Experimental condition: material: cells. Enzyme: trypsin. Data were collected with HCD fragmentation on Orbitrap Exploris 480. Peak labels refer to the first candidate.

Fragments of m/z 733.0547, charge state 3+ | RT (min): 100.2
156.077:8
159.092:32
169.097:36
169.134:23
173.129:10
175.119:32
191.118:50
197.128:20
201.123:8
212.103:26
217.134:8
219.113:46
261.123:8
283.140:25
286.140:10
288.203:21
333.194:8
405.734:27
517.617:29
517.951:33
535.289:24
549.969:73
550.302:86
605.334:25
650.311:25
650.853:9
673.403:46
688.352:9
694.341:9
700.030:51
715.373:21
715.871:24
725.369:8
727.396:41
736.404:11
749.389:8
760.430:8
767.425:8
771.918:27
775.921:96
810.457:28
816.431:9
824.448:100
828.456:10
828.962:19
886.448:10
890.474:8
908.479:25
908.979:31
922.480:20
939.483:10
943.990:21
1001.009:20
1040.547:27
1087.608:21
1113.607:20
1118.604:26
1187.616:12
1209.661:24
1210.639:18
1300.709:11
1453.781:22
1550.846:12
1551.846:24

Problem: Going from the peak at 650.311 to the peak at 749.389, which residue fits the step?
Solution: The spacing of 99.078 matches valine (V), whose residue mass is 99.068.

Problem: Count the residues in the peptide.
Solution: It has 19 residues.

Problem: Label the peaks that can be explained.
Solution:
ion	m/z
y2 +WK	333.194
y4 +TT	535.289
y5 +D	650.311
y6 +V	749.389
y7 +H	886.448
y10 +PLL	1209.661
y10²⁺	605.334
y12 +PF	1453.781
y12²⁺	727.396
y13 +P	1550.846
y13²⁺	775.921
y14²⁺ +P	824.448
y16²⁺ +PA	908.479
b2 +AF	219.113
a2	191.118
W immonium	159.092
y16²⁺+i	908.979

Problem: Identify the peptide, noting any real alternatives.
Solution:
1. AFYPAPPPFPLLHVDTTWK (prob. 99%)

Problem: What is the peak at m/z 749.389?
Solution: Ion: y6. m/z: 749.389. Corresponds to the last 6 residues (VDTTWK), charge 1+.